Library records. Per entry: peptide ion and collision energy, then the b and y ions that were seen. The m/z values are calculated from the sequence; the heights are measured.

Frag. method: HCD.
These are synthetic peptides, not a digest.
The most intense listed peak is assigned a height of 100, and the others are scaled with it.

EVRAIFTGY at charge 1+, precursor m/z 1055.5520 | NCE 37
<pre>
182.081,21.8 y1
229.118,23.6 b2
239.103,18.2 y2
340.150,23.6 y3
385.219,100.0 b3
456.257,38.2 b4
487.219,7.3 y4
569.341,16.4 b5
600.303,12.7 y5
716.409,12.7 b6
817.457,5.5 b7
827.441,10.9 y7
874.478,36.4 b8
926.509,78.2 y8
</pre>

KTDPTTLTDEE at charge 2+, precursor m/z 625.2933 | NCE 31
<pre>
148.060,100.0 y1
277.103,29.0 y2
345.177,29.0 b3
392.130,26.0 y3
493.178,21.0 y4
543.277,59.0 b5
644.325,30.0 b6
757.409,67.0 b7
858.457,42.0 b8
905.410,27.0 y8
973.484,89.0 b9
1102.526,55.0 b10
</pre>

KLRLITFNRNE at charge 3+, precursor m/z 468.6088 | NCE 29
<pre>
148.060,7.0 y1
256.189,3.0 b4(2+)
262.103,1.0 y2
312.731,10.0 b5(2+)
340.162,6.0 y5(2+)
363.255,8.0 b6(2+)
390.685,4.0 y6(2+)
398.287,1.0 b3
418.204,6.0 y3
436.789,3.0 b7(2+)
511.371,3.0 b4
532.247,45.0 y4
571.861,1.0 b9(2+)
581.820,16.0 y9(2+)
624.456,7.0 b5
628.883,5.0 b10(2+)
638.362,100.0 y10(2+)
679.316,44.0 y5
725.503,2.0 b6
780.363,32.0 y6
</pre>

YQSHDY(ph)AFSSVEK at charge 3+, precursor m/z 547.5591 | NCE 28
<pre>
147.113,17.0 y1
276.155,15.0 y2
292.129,16.0 b2
348.682,6.0 y6(2+)
375.224,7.0 y3
437.642,13.0 b6(2+)
462.256,18.0 y4
473.161,9.0 b7(2+)
549.288,57.0 y5
631.758,15.0 y10(2+)
675.274,100.0 y11(2+)
696.356,29.0 y6
739.303,3.0 y12(2+)
767.393,12.0 y7
874.277,8.0 b6
945.314,25.0 b7
1010.423,8.0 y8
1092.382,4.0 b8
1125.450,15.0 y9
</pre>

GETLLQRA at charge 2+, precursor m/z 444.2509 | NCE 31
<pre>
187.071,26.0 b2
246.156,8.0 y2
288.119,17.0 b3
374.215,36.0 y3
487.299,100.0 y4
600.383,38.0 y5
701.430,48.0 y6
</pre>

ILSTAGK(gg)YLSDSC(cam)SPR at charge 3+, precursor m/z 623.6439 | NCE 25
<pre>
175.119,2.0 y1
227.175,32.0 b2
272.172,4.0 y2
303.637,1.0 y5(2+)
314.207,5.0 b3
359.204,5.0 y3
404.666,1.0 y7(2+)
461.208,2.0 y8(2+)
486.292,2.0 b5
519.234,4.0 y4
542.740,1.0 y9(2+)
606.266,14.0 y5
632.333,2.0 b11(2+)
663.809,4.0 y10(2+)
692.320,19.0 y11(2+)
721.293,13.0 y6
727.838,17.0 y12(2+)
778.362,12.0 y13(2+)
808.325,38.0 y7
821.878,100.0 y14(2+)
878.420,23.0 y15(2+)
921.409,14.0 y8
948.515,4.0 b8
1084.473,17.0 y9
1383.632,2.0 y11
</pre>

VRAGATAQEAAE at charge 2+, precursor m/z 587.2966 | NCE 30
<pre>
148.060,53.0 y1
219.098,59.0 y2
290.135,9.0 y3
314.182,6.0 b7(2+)
378.212,35.0 b8(2+)
419.177,5.0 y4
442.733,100.0 b9(2+)
455.272,7.0 b5
478.251,38.0 b10(2+)
513.770,4.0 b11(2+)
556.320,8.0 b6
627.357,36.0 b7
755.416,46.0 b8
884.458,59.0 b9
955.496,64.0 b10
1026.533,24.0 b11
</pre>

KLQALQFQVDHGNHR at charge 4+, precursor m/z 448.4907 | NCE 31
<pre>
175.119,31.0 y1
221.145,1.0 b4(2+)
242.186,6.0 b2
277.687,1.0 b5(2+)
310.654,49.0 y5(2+)
312.178,11.0 y2
341.716,1.0 b6(2+)
368.168,20.0 y6(2+)
370.245,19.0 b3
370.513,5.0 y9(3+)
417.702,41.0 y7(2+)
426.221,6.0 y3
441.282,100.0 b4
481.731,22.0 y8(2+)
483.242,44.0 y4
554.366,55.0 b5
555.265,91.0 y9(2+)
619.295,14.0 y10(2+)
620.301,54.0 y5
682.425,19.0 b6
735.328,46.0 y6
829.493,4.0 b7
834.397,29.0 y7
962.455,6.0 y8
</pre>